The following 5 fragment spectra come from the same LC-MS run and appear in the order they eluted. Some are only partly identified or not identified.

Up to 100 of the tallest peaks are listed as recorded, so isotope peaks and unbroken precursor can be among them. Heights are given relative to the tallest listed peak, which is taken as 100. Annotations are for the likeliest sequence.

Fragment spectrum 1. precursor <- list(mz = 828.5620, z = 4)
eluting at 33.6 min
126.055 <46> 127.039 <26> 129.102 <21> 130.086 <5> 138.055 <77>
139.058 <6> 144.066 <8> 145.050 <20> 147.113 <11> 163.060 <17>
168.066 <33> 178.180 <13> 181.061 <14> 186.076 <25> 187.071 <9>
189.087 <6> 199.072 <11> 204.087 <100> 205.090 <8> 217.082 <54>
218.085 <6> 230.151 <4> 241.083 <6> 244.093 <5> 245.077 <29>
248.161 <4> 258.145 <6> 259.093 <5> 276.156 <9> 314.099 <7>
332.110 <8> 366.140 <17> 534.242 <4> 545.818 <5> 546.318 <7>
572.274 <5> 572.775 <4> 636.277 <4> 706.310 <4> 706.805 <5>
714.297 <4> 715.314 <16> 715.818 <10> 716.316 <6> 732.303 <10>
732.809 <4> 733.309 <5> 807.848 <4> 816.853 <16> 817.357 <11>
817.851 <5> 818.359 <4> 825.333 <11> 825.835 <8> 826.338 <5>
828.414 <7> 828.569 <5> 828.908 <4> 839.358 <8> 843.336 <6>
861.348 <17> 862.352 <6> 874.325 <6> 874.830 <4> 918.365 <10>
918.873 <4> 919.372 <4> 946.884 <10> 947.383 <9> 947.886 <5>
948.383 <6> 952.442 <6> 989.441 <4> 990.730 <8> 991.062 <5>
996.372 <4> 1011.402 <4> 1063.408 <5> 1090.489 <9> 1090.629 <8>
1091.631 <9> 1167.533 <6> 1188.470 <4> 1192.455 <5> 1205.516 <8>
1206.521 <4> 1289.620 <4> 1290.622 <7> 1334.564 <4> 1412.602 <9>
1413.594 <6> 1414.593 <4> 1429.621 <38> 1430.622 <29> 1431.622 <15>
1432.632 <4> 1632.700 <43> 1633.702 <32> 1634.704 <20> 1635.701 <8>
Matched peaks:
147.11,y(1) +K
276.16,y(2) +E
534.24,y(4) +EE
1188.47,y(9)
874.33,y(14)++
245.08,b(2) +DE
332.11,b(3) +S
1063.41,b(9)
1192.46,b(10) +E
129.10,y(1)-H2O
130.09,y(1)-NH3
258.15,y(2)-H2O
732.30,y(6)-H3PO4
861.35,y(7)-H3PO4
989.44,y(8)-H3PO4
1090.49,y(9)-H3PO4
1205.52,y(10)-H3PO4
1334.56,y(11)-H3PO4
825.33,y(14)-H3PO4++
918.37,y(16)-H3PO4++
946.88,y(17)-H3PO4++
1011.40,y(18)-H3PO4++
314.10,b(3)-H2O
217.08,a(2)
244.09,internal-EGG
218.09,a(2) isotope
733.31,y(6)-H3PO4 isotope
825.84,y(14)-H3PO4++ isotope
826.34,y(14)-H3PO4++ 2nd isotope
862.35,y(7)-H3PO4 isotope
874.83,y(14)++ isotope
918.87,y(16)-H3PO4++ isotope
919.37,y(16)-H3PO4++ 2nd isotope
947.38,y(17)-H3PO4++ isotope
947.89,y(17)-H3PO4++ 2nd isotope
948.38,y(17)-H3PO4++ 3rd isotope
1206.52,y(10)-H3PO4 isotope
First choice: DESEDTKEEEEGGEGEEEDTKES(+79.97)EEEEK, 95%
Modifications: phosphorylation on S23 | Matched intensity: 28% | Order not fixed by the main ion series: D1-E2, E4-E9, E11-E14, G15-D19, T20-E24

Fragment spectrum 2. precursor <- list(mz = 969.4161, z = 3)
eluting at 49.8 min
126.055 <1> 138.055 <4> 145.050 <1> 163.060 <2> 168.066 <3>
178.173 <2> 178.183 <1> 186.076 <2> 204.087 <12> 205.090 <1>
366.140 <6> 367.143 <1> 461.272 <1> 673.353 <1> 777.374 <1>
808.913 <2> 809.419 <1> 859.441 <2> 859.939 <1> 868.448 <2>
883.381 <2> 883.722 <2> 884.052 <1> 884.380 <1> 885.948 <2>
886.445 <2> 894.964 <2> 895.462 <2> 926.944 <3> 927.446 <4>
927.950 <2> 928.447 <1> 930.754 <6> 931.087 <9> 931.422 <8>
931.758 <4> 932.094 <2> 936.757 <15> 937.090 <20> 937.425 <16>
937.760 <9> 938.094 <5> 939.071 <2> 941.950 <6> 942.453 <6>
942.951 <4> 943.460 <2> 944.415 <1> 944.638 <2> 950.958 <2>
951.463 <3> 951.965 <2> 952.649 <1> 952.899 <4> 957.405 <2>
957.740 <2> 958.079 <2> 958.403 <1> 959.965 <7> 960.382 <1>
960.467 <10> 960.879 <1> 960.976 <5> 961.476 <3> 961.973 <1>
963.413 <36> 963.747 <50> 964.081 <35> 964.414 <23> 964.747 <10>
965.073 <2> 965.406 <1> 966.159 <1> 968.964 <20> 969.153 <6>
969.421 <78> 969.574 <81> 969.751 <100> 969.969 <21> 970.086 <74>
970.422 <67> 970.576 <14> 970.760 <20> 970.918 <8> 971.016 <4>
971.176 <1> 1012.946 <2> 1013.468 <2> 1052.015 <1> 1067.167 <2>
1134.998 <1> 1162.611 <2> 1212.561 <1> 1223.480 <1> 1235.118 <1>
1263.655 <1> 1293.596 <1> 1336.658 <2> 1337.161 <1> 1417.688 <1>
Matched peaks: no assignments
First choice: no reliable match

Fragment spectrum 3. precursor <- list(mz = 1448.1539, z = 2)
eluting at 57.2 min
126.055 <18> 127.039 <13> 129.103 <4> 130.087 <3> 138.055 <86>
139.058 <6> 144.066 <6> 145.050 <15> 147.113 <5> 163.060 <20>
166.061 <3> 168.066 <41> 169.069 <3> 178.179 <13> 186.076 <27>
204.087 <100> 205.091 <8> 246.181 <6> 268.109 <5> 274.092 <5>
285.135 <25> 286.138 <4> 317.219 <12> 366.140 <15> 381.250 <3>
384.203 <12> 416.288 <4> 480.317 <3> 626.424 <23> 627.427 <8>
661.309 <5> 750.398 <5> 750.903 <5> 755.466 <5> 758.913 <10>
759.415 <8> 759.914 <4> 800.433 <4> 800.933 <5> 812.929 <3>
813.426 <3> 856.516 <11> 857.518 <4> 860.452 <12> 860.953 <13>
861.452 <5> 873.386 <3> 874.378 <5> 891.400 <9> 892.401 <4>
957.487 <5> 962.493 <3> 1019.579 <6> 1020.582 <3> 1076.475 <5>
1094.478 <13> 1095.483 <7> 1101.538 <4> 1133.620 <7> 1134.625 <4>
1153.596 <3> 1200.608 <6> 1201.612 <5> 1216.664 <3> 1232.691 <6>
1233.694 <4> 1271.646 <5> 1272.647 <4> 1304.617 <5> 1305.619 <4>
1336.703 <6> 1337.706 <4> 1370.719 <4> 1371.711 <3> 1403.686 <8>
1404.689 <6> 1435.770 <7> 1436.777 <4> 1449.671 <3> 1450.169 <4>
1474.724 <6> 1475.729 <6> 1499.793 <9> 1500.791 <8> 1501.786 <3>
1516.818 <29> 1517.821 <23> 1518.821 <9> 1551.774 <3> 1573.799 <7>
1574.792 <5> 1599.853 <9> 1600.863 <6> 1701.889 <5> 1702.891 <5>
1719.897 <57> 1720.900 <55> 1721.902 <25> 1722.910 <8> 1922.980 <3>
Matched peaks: no assignments
First choice: no confident match

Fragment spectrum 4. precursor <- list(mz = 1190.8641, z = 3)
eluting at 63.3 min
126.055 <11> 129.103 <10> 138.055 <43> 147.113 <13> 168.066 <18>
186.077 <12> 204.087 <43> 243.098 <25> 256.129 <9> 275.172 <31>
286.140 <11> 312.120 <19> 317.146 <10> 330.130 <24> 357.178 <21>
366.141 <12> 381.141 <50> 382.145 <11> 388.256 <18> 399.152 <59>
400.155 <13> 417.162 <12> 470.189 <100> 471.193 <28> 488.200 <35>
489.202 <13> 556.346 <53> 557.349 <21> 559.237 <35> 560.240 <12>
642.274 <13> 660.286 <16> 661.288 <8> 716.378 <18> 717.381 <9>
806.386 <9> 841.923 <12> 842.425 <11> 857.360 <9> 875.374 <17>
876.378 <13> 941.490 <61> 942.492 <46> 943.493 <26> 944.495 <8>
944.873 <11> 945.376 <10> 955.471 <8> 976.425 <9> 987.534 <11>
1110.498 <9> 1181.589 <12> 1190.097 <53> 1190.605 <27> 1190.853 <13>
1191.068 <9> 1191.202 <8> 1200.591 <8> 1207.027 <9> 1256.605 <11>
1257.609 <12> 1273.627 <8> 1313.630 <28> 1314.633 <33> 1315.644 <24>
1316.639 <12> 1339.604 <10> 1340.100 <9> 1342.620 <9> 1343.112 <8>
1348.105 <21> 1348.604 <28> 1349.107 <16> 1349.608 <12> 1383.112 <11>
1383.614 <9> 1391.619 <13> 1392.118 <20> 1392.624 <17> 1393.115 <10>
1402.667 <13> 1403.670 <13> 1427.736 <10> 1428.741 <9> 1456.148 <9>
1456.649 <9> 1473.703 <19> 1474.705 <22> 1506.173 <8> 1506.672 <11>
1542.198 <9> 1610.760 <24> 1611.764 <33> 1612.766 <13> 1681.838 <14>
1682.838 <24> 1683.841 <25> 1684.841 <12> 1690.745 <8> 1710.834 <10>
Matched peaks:
147.11,y(1) +K
275.17,y(3) +GA
388.26,y(4) +L
556.35,y(6) +PA
716.38,y(7) +C(+57.02)
941.49,y(10) +PGA
1256.61,y(15)
1313.63,y(16) +G
1681.84,y(20)
129.10,y(1)-H2O
256.13,internal-PSA
317.15,internal-SSAA
557.35,y(6) isotope
717.38,y(7) isotope
942.49,y(10) isotope
943.49,y(10) 2nd isotope
944.50,y(10) 3rd isotope
1257.61,y(15) isotope
1314.63,y(16) isotope
1315.64,y(16) 2nd isotope
1316.64,y(16) 3rd isotope
1682.84,y(20) isotope
1683.84,y(20) 2nd isotope
1684.84,y(20) 3rd isotope
First choice: AESSAATQS(+79.97)PSVSSSSSGAEPSALGGGGGSPGAC(+57.02)PALGAK picked at isotope +1, 55% or AESS(+79.97)AATQSPSVSSSSSGAEPSALGGGGGSPGAC(+57.02)PALGAK picked at isotope +1, 10% or AESSAAT(+79.97)QSPSVSSSSSGAEPSALGGGGGSPGAC(+57.02)PALGAK picked at isotope +1, 10%
Too few site-determining ions to place the modification firmly.

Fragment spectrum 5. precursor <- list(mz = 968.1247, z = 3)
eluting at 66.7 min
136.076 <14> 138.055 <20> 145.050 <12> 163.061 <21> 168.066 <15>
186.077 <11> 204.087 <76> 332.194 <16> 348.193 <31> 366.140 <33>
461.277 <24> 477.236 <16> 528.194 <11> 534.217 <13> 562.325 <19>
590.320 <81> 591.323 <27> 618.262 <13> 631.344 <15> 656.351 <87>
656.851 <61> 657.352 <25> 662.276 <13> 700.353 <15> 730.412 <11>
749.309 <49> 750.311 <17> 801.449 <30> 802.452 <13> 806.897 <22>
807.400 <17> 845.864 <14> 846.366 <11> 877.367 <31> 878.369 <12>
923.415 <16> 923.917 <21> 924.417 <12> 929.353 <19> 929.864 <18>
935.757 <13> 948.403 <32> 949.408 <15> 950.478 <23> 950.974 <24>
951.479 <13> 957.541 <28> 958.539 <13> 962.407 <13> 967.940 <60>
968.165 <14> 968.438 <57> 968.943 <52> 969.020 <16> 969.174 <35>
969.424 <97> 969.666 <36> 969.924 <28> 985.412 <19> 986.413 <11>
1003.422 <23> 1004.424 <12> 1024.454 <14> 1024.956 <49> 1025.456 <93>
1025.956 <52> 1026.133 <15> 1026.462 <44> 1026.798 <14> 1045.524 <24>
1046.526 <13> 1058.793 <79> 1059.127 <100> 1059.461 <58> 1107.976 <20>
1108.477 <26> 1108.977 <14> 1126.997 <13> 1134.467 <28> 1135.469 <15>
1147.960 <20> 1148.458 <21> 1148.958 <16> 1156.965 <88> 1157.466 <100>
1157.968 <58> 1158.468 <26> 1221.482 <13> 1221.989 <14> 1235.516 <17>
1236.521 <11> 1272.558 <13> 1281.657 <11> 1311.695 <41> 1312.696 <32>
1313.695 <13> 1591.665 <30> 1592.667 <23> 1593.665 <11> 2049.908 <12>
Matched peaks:
332.19,y(3) +GQK
631.34,y(6) +EAV
730.41,y(7) +V
801.45,y(8) +A
957.54,y(10) +GV
1311.70,y(13) +PEQ
656.35,y(13)++
806.90,y(16)++ +N(+0.98)GE
950.48,y(19)++ +SSL
1003.42,b(9)
1591.67,b(15)
985.41,b(9)-H2O
1272.56,b(12)-H2O
136.08,imm(Y)
656.85,y(13)++ isotope
657.35,y(13)++ 2nd isotope
802.45,y(8) isotope
807.40,y(16)++ isotope
950.97,y(19)++ isotope
951.48,y(19)++ 2nd isotope
958.54,y(10) isotope
986.41,b(9)-H2O isotope
1004.42,b(9) isotope
1312.70,y(13) isotope
1313.70,y(13) 2nd isotope
1592.67,b(15) isotope
1593.67,b(15) 2nd isotope
First choice: TAYSC(+57.02)YGTVSSLN(+0.98)GEPEQGVAVEAVGQK, 85%
Modifications: carbamidomethylation on C5 and deamidation on N13 | Matched intensity: 22% | Order not fixed by the main ion series: T1-V9, S10-L12, N13-E15, P16-Q18, G19-V20, E23-V25, G26-K28

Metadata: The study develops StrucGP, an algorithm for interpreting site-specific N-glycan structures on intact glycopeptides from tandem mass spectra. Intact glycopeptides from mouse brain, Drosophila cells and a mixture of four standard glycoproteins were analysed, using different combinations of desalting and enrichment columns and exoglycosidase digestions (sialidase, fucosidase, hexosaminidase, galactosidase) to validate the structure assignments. Conditions of this sample: organism: Mus musculus; material: brain; treatment: hexosaminidase. Protein digestion was performed with trypsin. Note that the data were acquired on Orbitrap Fusion Lumos with HCD fragmentation.